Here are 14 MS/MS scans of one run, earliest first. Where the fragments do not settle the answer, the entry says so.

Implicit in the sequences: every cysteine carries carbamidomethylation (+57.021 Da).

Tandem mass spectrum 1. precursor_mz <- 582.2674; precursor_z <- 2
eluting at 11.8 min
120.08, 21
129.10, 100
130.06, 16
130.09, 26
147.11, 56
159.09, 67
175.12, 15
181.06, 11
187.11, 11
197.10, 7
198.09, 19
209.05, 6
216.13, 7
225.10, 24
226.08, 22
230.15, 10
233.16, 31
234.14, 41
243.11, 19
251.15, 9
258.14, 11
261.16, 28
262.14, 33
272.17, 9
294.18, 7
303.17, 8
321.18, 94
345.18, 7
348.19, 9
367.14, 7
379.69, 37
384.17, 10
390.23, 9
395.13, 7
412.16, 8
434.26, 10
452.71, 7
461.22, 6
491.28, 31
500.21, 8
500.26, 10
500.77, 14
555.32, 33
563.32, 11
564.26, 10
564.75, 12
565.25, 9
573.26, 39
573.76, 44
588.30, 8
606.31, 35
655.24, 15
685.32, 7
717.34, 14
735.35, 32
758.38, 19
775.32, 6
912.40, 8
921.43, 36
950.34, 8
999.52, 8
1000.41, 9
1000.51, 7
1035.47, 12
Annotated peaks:
147.11 y1 +K
262.14 y2 +D
390.23 y3 +K
491.28 y4 +T
606.31 y5 +D
735.35 y6 +E
921.43 y7 +W
461.22 y7^2+
1035.47 y8 +N
243.11 b2 +QN
129.10 y1-H2O
130.09 y1-NH3
588.30 y5-H2O
717.34 y6-H2O
452.71 y7-NH3^2+
225.10 b2-H2O
226.08 b2-NH3
412.16 b3-NH3
655.24 b5-H2O
500.21 b8-H2O^2+
573.26 parent-H2O^2+
573.76 parent-NH3^2+
230.15 int TK
345.18 int DTK
159.09 immonium W
Interpretation: QNWEDTKDK [0.99]
Modified residues: none
Intensity explained: 53%
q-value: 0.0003
Order not shown by the fragments: none

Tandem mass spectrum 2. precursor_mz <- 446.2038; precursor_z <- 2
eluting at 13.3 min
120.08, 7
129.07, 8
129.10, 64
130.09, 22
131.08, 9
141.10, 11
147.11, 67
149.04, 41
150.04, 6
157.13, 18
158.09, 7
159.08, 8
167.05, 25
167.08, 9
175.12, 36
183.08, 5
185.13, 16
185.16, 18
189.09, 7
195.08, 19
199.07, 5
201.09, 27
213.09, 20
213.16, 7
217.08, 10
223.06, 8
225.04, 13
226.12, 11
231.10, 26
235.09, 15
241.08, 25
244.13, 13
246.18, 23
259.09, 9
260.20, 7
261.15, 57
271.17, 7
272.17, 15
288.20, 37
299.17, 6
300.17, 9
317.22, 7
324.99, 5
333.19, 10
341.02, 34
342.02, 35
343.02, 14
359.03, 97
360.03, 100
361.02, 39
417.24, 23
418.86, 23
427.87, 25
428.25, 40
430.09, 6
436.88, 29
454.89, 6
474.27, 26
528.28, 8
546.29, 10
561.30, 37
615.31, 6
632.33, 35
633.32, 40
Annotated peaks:
175.12 y1 +R
288.20 y2 +L
417.24 y3 +E
546.29 y4 +E
158.09 y1-NH3
271.17 y2-NH3
528.28 y4-H2O
217.08 a2
Interpretation: EDTEELR [0.85]
Modified residues: none
Intensity explained: 10%
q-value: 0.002
Order not shown by the fragments: E1-T3

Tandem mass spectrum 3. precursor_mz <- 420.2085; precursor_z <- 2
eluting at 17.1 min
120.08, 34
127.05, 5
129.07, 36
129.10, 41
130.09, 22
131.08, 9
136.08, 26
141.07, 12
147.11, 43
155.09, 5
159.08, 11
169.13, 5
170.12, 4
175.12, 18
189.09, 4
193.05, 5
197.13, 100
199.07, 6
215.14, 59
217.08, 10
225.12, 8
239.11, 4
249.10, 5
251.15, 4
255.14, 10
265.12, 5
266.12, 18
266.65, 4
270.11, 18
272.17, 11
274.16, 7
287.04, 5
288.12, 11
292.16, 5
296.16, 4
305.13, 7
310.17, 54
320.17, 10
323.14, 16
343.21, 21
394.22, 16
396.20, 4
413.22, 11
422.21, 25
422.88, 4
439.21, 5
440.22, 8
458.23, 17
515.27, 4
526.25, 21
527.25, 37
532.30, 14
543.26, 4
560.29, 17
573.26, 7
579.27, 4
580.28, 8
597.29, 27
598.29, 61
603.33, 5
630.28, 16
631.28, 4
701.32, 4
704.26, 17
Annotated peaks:
147.11 y1 +K
310.17 y2 +Y
439.21 y3 +E
526.25 y4 +S
597.29 y5 +A
129.10 y1-H2O
130.09 y1-NH3
292.16 y2-H2O
579.27 y5-H2O
225.12 b2-H2O
296.16 b3-H2O
215.14 a2
270.11 int ASE-H2O
288.12 int ASE
136.08 immonium Y
Interpretation: EIASEYK [0.99]
Modified residues: none
Intensity explained: 34%
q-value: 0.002
Order not shown by the fragments: E1-I2

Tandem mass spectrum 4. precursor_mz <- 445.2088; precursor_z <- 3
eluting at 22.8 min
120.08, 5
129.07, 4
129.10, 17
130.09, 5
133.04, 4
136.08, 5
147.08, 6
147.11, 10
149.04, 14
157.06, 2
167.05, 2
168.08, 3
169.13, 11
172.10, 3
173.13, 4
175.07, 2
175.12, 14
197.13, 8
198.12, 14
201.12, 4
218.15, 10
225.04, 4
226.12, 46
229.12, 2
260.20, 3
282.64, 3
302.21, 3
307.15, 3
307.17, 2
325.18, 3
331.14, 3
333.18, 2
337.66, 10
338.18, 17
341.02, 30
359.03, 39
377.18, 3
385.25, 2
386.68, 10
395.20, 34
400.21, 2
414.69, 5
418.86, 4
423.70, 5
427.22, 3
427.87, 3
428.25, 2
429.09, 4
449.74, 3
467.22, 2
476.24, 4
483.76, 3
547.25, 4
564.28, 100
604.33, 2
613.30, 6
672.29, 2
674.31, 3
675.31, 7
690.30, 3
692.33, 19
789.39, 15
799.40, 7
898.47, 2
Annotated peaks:
175.12 y1 +R
377.18 y3 +SD
476.24 y4 +V
613.30 y5 +H
307.15 y5^2+
799.40 y7 +SV
400.21 y7^2+
898.47 y8 +V
449.74 y8^2+
175.07 b2 +SS
157.06 b2-H2O
147.08 a2
133.04 immonium C(cam)
Interpretation: SSCTVSVHVSDR [0.90]
Modified residues: only the fixed ones
Intensity explained: 10%
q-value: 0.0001
Order not shown by the fragments: C3-T4, S6-V7, S10-D11

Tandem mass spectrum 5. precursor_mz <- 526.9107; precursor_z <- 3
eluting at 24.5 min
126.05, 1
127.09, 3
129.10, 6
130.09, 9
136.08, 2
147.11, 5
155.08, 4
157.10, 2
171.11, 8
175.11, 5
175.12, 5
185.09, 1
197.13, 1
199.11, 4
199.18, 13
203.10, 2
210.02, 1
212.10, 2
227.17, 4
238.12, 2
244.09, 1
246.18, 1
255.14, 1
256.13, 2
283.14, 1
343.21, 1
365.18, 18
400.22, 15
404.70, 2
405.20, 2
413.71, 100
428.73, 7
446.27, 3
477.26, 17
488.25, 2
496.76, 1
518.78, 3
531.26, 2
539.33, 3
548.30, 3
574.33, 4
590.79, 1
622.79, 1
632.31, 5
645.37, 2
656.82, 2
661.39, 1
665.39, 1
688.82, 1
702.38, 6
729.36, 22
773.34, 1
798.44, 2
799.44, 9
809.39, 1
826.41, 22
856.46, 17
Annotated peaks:
147.11 y1 +K
246.18 y2 +V
548.30 y5 +SSQ
661.39 y6 +I
798.44 y7 +H
688.82 y12^2+
203.10 b2 +TT
129.10 y1-H2O
130.09 y1-NH3
622.79 y11-NH3^2+
656.82 y12-CH4SO^2+
185.09 b2-H2O
175.11 a2
Interpretation: TTDQM(+15.99)GMHISSQVK [0.55]; TTDQMGM(+15.99)HISSQVK [0.35]
Same sequence; the site is what is uncertain.
Probable second peptide in the scan: TPGPGAQSALR (2+, m/z 527.78): y1 175.12, b2 199.11, b3 256.13, y4 446.27, y5 574.33, y6 645.37, y7 702.38, y8 799.44, y9 856.46

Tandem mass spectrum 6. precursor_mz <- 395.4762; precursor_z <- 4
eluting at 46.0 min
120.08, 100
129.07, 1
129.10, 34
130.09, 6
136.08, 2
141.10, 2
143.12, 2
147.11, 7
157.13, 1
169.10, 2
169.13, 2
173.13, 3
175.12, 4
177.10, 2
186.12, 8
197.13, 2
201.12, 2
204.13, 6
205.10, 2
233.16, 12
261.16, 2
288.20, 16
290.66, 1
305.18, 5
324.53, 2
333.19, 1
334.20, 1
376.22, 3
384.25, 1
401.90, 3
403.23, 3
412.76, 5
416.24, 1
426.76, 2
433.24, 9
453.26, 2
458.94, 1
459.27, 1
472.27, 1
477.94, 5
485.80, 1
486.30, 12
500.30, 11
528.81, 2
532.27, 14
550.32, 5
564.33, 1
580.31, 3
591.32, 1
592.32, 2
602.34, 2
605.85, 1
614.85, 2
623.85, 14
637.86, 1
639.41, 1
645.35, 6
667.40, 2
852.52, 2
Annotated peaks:
147.11 y1 +K
204.13 y2 +G
305.18 y3 +T
376.22 y4 +A
433.24 y5 +G
580.31 y6 +F
290.66 y6^2+
550.32 y10^2+
623.85 y11^2+ +F
416.24 y11^3+
458.94 y12^3+ +K
477.94 y13^3+ +G
205.10 b2 +FG
333.19 b3 +K
500.30 b8^2+
602.34 b10^2+ +FG
401.90 b10^3+
637.86 b11^2+ +A
129.10 y1-H2O
130.09 y1-NH3
186.12 y2-H2O
614.85 y11-H2O^2+
177.10 a2
129.07 int GA
233.16 int FI-CO
261.16 int FI
120.08 immonium F
459.27 y12^3+ 13C
Interpretation: FGKFIRIHFGATGK [0.99]
Modified residues: none
Intensity explained: 71%
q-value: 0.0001
Order not shown by the fragments: I5-H8

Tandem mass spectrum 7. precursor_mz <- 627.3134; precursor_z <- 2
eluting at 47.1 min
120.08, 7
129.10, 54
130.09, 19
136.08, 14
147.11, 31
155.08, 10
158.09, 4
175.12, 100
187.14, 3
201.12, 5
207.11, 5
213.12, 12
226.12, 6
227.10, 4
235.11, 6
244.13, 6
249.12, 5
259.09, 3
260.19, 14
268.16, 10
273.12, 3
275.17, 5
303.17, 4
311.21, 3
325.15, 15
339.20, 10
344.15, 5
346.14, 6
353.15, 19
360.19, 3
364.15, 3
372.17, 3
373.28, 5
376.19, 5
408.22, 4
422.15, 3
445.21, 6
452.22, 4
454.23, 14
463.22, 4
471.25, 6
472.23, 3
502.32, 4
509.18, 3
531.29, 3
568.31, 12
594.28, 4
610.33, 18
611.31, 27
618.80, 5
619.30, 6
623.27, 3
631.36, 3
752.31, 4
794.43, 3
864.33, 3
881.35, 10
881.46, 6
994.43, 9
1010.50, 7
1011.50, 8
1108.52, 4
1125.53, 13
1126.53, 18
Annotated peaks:
147.11 y1 +K
260.19 y2 +L
373.28 y3 +L
502.32 y4 +E
631.36 y5 +E
794.43 y6 +Y
881.46 y7 +S
1010.50 y8 +E
1125.53 y9 +D
244.13 b2 +KD
623.27 b5 +ESY
752.31 b6 +E
881.35 b7 +E
994.43 b8 +L
129.10 y1-H2O
130.09 y1-NH3
226.12 b2-H2O
227.10 b2-NH3
864.33 b7-NH3
618.80 parent-NH3^2+
372.17 int EEL
422.15 int YEE
509.18 int ESYE
136.08 immonium Y
619.30 parent-NH3^2+ 13C
1011.50 y8 13C
1126.53 y9 13C
Interpretation: KDESYEELLK [0.99]
Modified residues: none
Intensity explained: 42%
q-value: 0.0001
Order not shown by the fragments: none

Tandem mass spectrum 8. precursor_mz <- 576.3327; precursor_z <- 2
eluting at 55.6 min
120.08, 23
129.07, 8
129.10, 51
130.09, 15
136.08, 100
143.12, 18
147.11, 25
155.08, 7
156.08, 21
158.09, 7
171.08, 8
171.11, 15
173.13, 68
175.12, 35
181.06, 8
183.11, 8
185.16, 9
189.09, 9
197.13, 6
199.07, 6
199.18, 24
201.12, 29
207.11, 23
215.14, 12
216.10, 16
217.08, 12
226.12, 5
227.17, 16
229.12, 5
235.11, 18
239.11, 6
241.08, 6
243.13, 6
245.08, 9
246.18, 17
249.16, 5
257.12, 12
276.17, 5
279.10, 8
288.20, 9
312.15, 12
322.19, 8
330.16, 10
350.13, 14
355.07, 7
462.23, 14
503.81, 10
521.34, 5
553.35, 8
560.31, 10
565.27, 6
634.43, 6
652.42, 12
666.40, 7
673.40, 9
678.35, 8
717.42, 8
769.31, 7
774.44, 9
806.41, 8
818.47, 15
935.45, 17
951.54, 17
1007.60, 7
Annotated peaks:
147.11 y1 +K
246.18 y2 +V
521.34 y4 +FK
634.43 y5 +L
951.54 y8 +STE
201.12 b2 +SL
129.10 y1-H2O
130.09 y1-NH3
183.11 b2-H2O
173.13 a2
120.08 immonium F
Interpretation: SLSTELFKVK [0.99]
Modified residues: none
Intensity explained: 29%
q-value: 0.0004
Order not shown by the fragments: S1-L2, S3-E5, F7-K8

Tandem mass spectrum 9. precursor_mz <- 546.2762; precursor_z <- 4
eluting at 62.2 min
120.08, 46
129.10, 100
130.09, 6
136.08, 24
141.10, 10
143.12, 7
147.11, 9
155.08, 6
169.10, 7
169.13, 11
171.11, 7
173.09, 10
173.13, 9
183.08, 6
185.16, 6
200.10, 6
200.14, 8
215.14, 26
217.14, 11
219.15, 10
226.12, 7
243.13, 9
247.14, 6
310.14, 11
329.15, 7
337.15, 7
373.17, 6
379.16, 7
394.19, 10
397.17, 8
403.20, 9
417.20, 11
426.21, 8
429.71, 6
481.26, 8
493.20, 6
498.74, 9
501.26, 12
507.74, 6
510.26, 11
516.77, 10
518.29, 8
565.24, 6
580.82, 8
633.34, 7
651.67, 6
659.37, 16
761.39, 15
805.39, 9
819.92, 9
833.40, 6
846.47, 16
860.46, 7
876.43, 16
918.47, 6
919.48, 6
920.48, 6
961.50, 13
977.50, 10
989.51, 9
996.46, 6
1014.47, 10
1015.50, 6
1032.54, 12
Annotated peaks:
147.11 y1 +K
659.37 y6
426.21 b7^2+
1014.47 b8 +Y
507.74 b8^2+
129.10 y1-H2O
130.09 y1-NH3
200.14 y2-H2O
833.40 b7-H2O
417.20 b7-H2O^2+
996.46 b8-H2O
498.74 b8-H2O^2+
136.08 immonium Y
Interpretation: HVLHNYSYPPDSINVDLAK [0.60]

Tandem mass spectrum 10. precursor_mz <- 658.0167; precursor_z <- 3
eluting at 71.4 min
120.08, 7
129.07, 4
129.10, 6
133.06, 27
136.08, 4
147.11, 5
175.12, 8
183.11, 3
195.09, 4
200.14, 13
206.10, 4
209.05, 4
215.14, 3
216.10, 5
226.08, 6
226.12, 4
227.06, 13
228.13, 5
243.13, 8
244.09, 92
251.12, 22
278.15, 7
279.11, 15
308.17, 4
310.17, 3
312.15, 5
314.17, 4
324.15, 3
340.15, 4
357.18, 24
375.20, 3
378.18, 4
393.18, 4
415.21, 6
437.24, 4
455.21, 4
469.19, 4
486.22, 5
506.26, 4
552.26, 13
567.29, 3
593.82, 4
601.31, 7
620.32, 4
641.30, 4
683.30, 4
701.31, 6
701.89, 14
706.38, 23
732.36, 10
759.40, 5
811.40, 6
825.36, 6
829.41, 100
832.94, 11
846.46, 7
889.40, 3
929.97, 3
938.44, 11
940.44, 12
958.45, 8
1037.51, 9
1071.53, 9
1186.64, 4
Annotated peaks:
175.12 y1 +R
846.46 y8
1186.64 y11 +PDK
593.82 y11^2+
706.38 y14^2+ +PGA
228.13 b2 +NL
375.20 b3 +F
200.14 a2
120.08 immonium F
Interpretation: NLFSVPGAPDKPTVSSVTR [0.90]
Modified residues: none
Intensity explained: 12%
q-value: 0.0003
Order not shown by the fragments: N1-L2, S4-V5, P6-A8, P9-K11, P12-T18
Probable second peptide in the scan: DQLEPPEIDMK (2+, m/z 657.81): y1 147.11, b2 244.09, y2 278.15, b3 357.18, y3 393.18, b4 486.22, y4 506.26, y6 732.36, y7 829.41, y8 958.45, y9 1071.53

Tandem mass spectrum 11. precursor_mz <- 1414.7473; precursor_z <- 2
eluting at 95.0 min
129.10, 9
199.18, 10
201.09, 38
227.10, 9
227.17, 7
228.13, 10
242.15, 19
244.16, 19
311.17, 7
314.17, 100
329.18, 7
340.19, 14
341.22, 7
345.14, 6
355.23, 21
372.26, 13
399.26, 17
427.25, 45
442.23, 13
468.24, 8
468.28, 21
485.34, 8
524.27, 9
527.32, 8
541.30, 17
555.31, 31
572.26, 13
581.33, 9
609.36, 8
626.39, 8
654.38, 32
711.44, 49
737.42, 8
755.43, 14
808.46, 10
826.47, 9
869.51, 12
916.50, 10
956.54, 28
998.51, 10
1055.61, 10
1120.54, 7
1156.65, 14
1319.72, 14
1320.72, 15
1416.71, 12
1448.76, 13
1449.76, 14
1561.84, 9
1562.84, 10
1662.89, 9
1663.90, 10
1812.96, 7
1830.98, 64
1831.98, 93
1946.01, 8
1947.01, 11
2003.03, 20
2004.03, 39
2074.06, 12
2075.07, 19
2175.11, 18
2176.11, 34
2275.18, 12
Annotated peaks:
244.16 y2 +PK
372.26 y3 +K
485.34 y4 +L
711.44 y6 +PE
869.51 y8 +GT
956.54 y9 +S
1055.61 y10 +V
1156.65 y11 +T
1319.72 y12 +Y
1448.76 y13 +E
1561.84 y14 +L
1662.89 y15 +T
1830.98 y17 +PA
1946.01 y18 +D
2003.03 y19 +G
2074.06 y20 +A
2175.11 y21 +T
201.09 b2 +AE
314.17 b3 +L
427.25 b4 +I
555.31 b5 +Q
654.38 b6 +V
755.43 b7 +T
826.47 b8 +A
998.51 b10 +GD
129.10 y1-H2O
355.23 y3-NH3
1812.96 y17-H2O
737.42 b7-H2O
808.46 b8-H2O
399.26 a4
527.32 a5
626.39 a6
199.18 int LI-CO
227.10 int PE
227.17 int LI
228.13 int QV
242.15 int IQ
311.17 int QVT-H2O
329.18 int QVT
340.19 int PEL
341.22 int IQV
345.14 int TAGD
468.28 int PELK
1320.72 y12 13C
1449.76 y13 13C
1562.84 y14 13C
1663.90 y15 13C
1831.98 y17 13C
1947.01 y18 13C
2004.03 y19 13C
2075.07 y20 13C
2176.11 y21 13C
Interpretation: AELIQVTAGDPATLEYTVSGTPELKPK [0.99]
Modified residues: none
Intensity explained: 90%
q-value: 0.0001
Order not shown by the fragments: A1-E2, P11-A12, G20-T21, P22-E23, P26-K27

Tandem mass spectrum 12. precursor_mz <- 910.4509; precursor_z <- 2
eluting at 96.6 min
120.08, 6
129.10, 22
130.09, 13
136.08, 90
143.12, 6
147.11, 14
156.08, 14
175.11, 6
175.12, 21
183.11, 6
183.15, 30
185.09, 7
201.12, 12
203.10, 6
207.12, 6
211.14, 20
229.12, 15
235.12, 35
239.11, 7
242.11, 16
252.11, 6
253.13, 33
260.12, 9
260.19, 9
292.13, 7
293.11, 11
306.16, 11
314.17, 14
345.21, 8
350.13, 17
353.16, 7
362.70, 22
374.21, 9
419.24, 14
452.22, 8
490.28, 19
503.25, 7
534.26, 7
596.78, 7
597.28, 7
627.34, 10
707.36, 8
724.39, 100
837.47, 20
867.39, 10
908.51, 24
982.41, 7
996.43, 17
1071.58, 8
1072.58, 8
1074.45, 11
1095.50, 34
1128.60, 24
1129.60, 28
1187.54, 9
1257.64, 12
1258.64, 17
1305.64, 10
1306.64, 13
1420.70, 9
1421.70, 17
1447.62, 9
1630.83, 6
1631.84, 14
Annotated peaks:
147.11 y1 +K
260.19 y2 +L
1074.45 b10
1187.54 b11 +I
1447.62 b13 +ME
129.10 y1-H2O
130.09 y1-NH3
Interpretation: KGSGEEEEIDIMELLK [0.90]
Modified residues: none
Intensity explained: 9%
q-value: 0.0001
Order not shown by the fragments: K1-D10, M12-E13

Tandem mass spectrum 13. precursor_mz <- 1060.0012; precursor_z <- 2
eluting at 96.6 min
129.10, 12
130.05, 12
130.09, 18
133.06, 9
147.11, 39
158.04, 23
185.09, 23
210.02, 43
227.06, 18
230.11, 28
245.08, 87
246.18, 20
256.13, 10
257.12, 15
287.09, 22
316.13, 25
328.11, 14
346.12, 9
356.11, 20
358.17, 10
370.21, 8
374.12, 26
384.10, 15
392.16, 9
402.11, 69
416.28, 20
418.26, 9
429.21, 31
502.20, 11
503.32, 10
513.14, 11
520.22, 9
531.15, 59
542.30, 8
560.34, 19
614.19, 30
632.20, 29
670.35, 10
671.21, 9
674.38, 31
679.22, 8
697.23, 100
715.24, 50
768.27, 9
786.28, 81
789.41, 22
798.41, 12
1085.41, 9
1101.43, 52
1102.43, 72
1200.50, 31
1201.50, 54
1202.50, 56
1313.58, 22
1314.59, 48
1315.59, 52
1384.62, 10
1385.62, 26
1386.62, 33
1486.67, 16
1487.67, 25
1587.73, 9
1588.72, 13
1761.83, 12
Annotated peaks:
147.11 y1 +K
1761.83 y16
230.11 b2 +TQ
358.17 b3 +Q
129.10 y1-H2O
130.09 y1-NH3
Interpretation: TQQPASEMANPEDVVFDLK [0.60]

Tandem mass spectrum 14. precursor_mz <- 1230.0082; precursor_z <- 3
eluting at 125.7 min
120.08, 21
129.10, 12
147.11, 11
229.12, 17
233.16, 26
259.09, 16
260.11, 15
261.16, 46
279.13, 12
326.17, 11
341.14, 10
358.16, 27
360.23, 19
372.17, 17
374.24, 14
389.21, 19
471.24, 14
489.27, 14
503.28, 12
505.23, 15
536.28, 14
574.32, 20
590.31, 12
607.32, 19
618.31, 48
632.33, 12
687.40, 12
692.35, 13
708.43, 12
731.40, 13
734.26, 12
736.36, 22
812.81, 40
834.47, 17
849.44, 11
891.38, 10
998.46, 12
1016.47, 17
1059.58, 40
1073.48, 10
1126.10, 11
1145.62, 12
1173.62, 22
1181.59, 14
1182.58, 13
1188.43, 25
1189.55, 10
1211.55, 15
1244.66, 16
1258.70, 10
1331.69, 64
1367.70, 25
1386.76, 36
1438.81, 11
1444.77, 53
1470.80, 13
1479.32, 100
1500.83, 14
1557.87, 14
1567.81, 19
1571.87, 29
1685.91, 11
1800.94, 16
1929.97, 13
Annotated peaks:
147.11 y1 +K
374.24 y3 +LN
503.28 y4 +E
574.32 y5 +A
687.40 y6 +L
834.47 y7 +F
1386.76 y13
1479.32 y27^2+
261.16 b2 +LF
360.23 b3 +V
489.27 b4 +E
618.31 b5 +E
731.40 b6 +I
1438.81 b12
1557.87 b28^2+
129.10 y1-H2O
1470.80 y27-NH3^2+
233.16 a2
590.31 a5
326.17 int PVE
341.14 int PQD
358.16 int VEE
372.17 int EEI
471.24 int VEEI
505.23 int FVEE
708.43 int PVEIIR
120.08 immonium F
Interpretation: LFVEEIPVEIIRPPQDILEAPGADVIFLAELNK [0.90]
Modified residues: none
Intensity explained: 45%
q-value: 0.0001
Order not shown by the fragments: L1-F2, P7-R12, P13-A20, P21-I26, L31-N32

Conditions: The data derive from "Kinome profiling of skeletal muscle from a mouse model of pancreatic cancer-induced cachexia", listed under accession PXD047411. Organism of origin: Mus musculus. The study examines how pancreatic cancer-induced cachexia changes the active kinome of skeletal muscle. Mice received orthotopic pancreatic cancer cells or a sham surgery. Quadriceps muscle was collected when tumour-bearing mice showed cachexia and was profiled by kinase inhibitor bead enrichment and LC-MS/MS. Experimental condition: strain: C57BL/6J; material: quadriceps muscle; extract: multiplexed kinase inhibitor bead enrichment. The digesting enzyme was trypsin. MS/MS on Q Exactive HF, fragmentation by HCD.